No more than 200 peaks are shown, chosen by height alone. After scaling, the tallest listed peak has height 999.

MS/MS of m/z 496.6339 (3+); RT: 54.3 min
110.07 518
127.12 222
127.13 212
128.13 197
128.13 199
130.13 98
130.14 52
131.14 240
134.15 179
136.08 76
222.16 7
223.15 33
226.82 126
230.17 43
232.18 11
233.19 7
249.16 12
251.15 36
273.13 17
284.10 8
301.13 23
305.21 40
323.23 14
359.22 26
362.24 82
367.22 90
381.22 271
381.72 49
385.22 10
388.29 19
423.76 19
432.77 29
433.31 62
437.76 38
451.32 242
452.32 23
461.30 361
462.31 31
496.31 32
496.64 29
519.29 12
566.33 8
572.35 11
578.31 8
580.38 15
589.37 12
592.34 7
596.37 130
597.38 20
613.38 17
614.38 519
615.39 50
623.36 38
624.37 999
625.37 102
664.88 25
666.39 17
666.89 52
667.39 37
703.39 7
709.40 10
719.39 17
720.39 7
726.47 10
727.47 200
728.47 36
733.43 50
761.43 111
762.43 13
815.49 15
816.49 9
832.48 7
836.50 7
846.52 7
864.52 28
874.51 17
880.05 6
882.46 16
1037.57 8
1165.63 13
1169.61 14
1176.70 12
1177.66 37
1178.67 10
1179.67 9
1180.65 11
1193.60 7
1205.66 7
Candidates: {"(tmtpro)-GVYHLYK(tmtpro)": "99%"}
Elemental formula: C59[13C]14H112N12[15N]4O16 | Monoisotopic mass: 1486.8793 Da | Bonds covered: 6 of 6 | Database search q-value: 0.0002 | Order taken from the database: none
Peak annotations: 624.37 b3, 614.38 y2, 110.07 imm H, 461.30 b2, 381.22 b4^2, 451.32 y1, 131.14 tag reporter, 127.12 tag reporter, 127.13 tag reporter, 727.47 y3, 128.13 tag reporter, 128.13 tag reporter, 134.15 tag reporter, 596.37 a3, 761.43 b4, 625.37 b3 M+1, 130.13 tag reporter, 362.24 b1, 136.08 imm Y, 433.31 a2, 130.14 tag reporter, 733.43 a4, 615.39 y2 M+1, 381.72 b4^2 M+1, 305.21 cleaved tag, 437.76 b5^2, 251.15 internal HL, 728.47 y3 M+1, 223.15 internal HL-CO, 462.31 b2 M+1, 432.77 y4^2, 864.52 y4, 301.13 internal YH, 452.32 y1 M+1, 597.38 a3 M+1, 273.13 internal YH-CO, 874.51 b5, 762.43 b4 M+1, 519.29 b6^2, 1037.57 b6, 846.52 y4-H2O

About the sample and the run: The enzyme used for digestion was trypsin. Recorded on Orbitrap Fusion Lumos.